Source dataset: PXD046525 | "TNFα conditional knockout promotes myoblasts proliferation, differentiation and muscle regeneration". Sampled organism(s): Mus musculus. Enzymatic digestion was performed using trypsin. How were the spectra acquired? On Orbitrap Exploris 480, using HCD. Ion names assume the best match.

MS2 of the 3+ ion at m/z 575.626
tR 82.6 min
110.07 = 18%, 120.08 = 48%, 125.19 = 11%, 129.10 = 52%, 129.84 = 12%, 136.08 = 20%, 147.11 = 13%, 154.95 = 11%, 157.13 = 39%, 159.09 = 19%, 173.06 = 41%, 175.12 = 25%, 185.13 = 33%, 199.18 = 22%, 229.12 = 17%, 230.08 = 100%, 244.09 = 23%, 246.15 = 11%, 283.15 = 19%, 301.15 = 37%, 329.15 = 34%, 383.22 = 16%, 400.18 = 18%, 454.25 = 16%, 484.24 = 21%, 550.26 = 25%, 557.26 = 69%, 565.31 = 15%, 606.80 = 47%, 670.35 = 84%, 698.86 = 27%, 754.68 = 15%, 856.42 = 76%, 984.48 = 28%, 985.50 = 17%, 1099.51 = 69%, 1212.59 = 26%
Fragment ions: 175.12 = y1 +R, 246.15 = y2 +A, 383.22 = y3 +H, 454.25 = y4 +A, 557.26 = y5 +C, 670.35 = y6 +I, 856.42 = y7 +W, 984.48 = y8 +Q, 1099.51 = y9 +D, 550.26 = y9++, 1212.59 = y10 +I, 606.80 = y10++, 698.86 = y12++ +AI, 173.06 = b2 +DG, 230.08 = b3 +G, 329.15 = b4 +V, 400.18 = b5 +A, 484.24 = y8-NH3++, 301.15 = a4, 157.13 = int. AI-CO, 185.13 = int. AI, 229.12 = int. ID, 110.07 = imm. H, 159.09 = imm. W
Candidate: DGGVAIIDQWICAHAR 99%
Elemental formula: C75H117N23O22S; Theoretical neutral mass: 1723.8464 Da; Cleavages seen: 14 of 15; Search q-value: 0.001; Species: Mus musculus; Neutral mass: 1723.856 Da; Order taken from the database: D1-G2